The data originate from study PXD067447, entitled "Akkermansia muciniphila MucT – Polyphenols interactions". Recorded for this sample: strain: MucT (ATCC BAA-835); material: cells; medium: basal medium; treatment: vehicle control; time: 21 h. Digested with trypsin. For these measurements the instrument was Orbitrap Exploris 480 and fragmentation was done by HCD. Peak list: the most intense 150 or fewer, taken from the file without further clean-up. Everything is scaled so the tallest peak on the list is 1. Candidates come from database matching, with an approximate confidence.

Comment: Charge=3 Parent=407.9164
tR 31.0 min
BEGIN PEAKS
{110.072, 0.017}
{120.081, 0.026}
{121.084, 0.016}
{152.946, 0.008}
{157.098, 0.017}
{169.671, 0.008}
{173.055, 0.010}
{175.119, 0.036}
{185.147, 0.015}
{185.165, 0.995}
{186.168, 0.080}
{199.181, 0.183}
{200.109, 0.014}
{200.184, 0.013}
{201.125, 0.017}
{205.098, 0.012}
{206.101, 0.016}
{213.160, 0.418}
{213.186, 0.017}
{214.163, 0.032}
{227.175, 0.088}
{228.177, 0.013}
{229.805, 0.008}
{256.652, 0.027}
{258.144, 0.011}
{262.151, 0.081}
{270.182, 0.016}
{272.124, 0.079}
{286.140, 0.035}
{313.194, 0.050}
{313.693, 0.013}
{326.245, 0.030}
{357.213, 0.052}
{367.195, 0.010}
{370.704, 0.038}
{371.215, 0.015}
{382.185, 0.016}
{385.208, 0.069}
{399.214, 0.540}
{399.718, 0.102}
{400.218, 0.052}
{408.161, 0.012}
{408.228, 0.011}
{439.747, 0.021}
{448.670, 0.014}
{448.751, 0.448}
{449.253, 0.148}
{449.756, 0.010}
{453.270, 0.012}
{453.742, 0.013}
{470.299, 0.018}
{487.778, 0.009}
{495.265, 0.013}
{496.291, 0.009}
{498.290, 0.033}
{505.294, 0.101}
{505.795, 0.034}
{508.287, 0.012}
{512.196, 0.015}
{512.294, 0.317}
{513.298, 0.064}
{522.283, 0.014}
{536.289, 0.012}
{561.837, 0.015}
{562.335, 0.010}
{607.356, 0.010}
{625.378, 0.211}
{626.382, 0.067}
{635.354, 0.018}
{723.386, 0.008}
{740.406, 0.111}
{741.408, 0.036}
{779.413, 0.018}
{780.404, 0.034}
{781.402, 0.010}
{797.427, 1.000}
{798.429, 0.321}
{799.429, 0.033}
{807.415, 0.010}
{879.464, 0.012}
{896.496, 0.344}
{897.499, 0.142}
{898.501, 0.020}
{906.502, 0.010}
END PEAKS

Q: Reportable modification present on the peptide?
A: None to report.

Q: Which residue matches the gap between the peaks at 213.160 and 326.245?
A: Delta = 113.085; match: leucine or isoleucine (L/I) (residue mass 113.084).

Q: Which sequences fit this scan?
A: VLIVGDILHSR 0.99

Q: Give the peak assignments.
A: 797.427 (y7); 185.165 (a2); 399.214 (y3); 448.751 (y8^2+); 213.160 (b2); 896.496 (y8); 798.429 (y7 M+1); 512.294 (y4); 625.378 (y5); 199.181 (LI-28 internal); 449.253 (y8^2+ M+1); 897.499 (y8 M+1); 740.406 (y6); 505.294 (y9^2+); 227.175 (LI internal); 262.151 (y2); 186.168 (a2 M+1); 272.124 (VGD internal); 385.208 (IVGD internal); 626.382 (y5 M+1); 513.298 (y4 M+1); 400.218 (y3 M+1); 313.194 (y5^2+); 370.704 (y6^2+); 175.119 (y1); 741.408 (y6 M+1); 286.140 (GDI internal); 505.795 (y9^2+ M+1); 780.404 (y7-17); 799.429 (y7 M+2); 214.163 (b2 M+1); 326.245 (b3); 256.652 (y4^2+); 439.747 (y8-18^2+); 898.501 (y8 M+2); 779.413 (y7-18); 157.098 (VG internal); 110.072 (Imm-H); 270.182 (IVG internal); 382.185 (y3-17); 561.837 (y10^2+); 200.109 (y3^2+); 495.265 (y4-17); 228.177 (LI internal M+1); 313.693 (y5^2+ M+1); 200.184 (LI-28 internal M+1); 879.464 (y8-17); 562.335 (y10^2+ M+1); 449.756 (y8^2+ M+2); 781.402 (y7-17 M+1); 173.055 (GD internal); 496.291 (y9-18^2+); 723.386 (y6-17)